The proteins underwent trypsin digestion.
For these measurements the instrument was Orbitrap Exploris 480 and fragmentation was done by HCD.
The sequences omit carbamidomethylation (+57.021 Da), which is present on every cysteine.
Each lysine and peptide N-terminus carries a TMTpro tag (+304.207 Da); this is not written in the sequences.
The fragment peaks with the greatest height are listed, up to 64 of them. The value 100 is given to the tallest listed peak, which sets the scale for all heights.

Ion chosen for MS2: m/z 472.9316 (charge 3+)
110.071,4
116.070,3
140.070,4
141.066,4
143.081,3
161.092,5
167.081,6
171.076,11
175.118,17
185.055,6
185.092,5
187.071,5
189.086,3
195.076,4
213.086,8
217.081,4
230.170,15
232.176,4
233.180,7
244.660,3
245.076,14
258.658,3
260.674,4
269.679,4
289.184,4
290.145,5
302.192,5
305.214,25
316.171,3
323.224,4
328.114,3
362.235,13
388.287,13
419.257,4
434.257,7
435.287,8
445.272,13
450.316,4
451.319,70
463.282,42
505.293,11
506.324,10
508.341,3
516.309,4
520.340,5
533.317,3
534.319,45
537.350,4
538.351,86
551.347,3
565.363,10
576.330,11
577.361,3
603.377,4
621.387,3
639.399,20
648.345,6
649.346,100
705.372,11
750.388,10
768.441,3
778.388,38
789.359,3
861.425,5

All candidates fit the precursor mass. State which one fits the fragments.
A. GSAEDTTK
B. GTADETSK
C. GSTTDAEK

B - GTADETSK.

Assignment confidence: 99%
Peak assignments: 649.346 b4; 538.351 y2; 451.319 y1; 534.319 b3; 463.282 b2; 778.388 b5; 305.214 tag ion; 639.399 y3; 245.076 internal DE; 445.272 b2-H2O; 362.235 b1; 171.076 internal TS-H2O; 750.388 a5; 506.324 a3; 435.287 a2; 161.092 internal TS-CO; 187.071 internal AD; 520.340 y2-H2O; 861.425 b6-H2O; 269.679 y2²⁺; 217.081 internal DE-CO; 516.309 b3-H2O; 260.674 y2-H2O²⁺; 621.387 y3-H2O; 189.086 internal TS; 768.441 y4